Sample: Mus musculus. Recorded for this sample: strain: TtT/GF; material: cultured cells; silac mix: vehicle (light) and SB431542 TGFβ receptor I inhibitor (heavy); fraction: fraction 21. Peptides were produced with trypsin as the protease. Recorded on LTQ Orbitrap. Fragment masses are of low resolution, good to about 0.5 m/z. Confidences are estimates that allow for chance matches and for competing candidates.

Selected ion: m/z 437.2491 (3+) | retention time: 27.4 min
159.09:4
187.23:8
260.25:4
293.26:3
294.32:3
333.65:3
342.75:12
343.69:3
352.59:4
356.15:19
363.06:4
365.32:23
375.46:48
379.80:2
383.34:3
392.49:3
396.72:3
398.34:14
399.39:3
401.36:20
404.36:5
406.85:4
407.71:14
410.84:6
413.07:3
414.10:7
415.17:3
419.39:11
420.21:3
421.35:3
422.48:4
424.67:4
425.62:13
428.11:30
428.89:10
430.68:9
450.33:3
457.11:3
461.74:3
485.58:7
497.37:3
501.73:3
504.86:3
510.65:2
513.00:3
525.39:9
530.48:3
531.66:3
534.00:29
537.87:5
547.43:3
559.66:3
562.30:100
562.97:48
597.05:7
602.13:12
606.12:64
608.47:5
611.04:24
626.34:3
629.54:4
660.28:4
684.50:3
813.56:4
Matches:
#1 VSGPGVEPHGVLR(+6)	confident, 99%
Modifications: a heavy SILAC label on R13; Molecular formula: C51[13C]6H94N18O17; Calculated mass: 1308.7246 Da; Precursor error: +0.7 ppm; Backbone bonds with an ion: 6 of 12; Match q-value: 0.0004; Neutral mass: 1308.725 Da
Annotated peaks: 159.09 -> a2+ | 187.23 -> b2+ | 342.75 -> y6++ | 375.46 -> y11+++ | 398.34 -> b5+ or y7-H2O++ | 407.71 -> y7++ | 430.68 -> b9++ | 450.33 -> y4+ | 497.37 -> b6+ | 534.00 -> y10++ | 562.30 -> y11++ | 606.12 -> y12++ | 626.34 -> b7+ | 684.50 -> y6+ | 813.56 -> y7+